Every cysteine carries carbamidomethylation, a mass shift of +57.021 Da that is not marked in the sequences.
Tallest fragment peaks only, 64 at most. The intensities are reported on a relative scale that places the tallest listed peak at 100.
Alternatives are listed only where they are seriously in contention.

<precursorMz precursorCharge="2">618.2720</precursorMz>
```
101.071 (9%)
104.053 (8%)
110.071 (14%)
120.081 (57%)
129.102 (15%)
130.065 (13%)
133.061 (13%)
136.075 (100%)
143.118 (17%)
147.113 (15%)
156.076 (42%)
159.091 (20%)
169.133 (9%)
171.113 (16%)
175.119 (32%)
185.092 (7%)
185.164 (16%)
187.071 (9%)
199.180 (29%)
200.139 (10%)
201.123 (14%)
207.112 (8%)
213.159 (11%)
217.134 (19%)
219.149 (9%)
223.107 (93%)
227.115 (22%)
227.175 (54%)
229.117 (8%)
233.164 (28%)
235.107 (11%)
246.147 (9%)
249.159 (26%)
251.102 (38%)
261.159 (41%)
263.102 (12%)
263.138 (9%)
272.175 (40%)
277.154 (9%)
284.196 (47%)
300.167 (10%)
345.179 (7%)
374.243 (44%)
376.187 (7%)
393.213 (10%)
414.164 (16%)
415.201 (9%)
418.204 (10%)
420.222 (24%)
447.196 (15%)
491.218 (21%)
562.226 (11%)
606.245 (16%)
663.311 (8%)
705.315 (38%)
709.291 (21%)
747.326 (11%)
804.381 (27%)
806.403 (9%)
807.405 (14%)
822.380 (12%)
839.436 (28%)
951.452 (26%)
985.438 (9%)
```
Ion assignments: y1 +H = 156.08, y2 +A = 227.12, y4 +GY = 447.20, y5 +D = 562.23, y6 +F = 709.29, y7 +L = 822.38, y8 +Y = 985.44, b2 +SY = 251.10, b3 +Y = 414.16, a2 = 223.11, int. LFD = 376.19, imm. H = 110.07, imm. F = 120.08, imm. Y = 136.08
Proposed sequence: SYYLFDGYAH, probability 0.99
Elemental formula: C60H74N12O17
Theoretical neutral mass: 1234.5295 Da
Mass error: -0.0 ppm
Explained intensity: 33%
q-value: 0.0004
Measured neutral mass: 1234.529 Da
Order taken from the database: S1-Y2, G7-Y8

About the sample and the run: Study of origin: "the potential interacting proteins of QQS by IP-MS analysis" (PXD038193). The sample derives from Arabidopsis thaliana. Conditions of this sample: material: anthers; time: flower stage 12-15; genotype: QQS overexpression (35S:QQS-GFP); extract: anti-GFP immunoprecipitation. Peptides were produced with trypsin as the protease. Instrument: LTQ (fragmentation by HCD).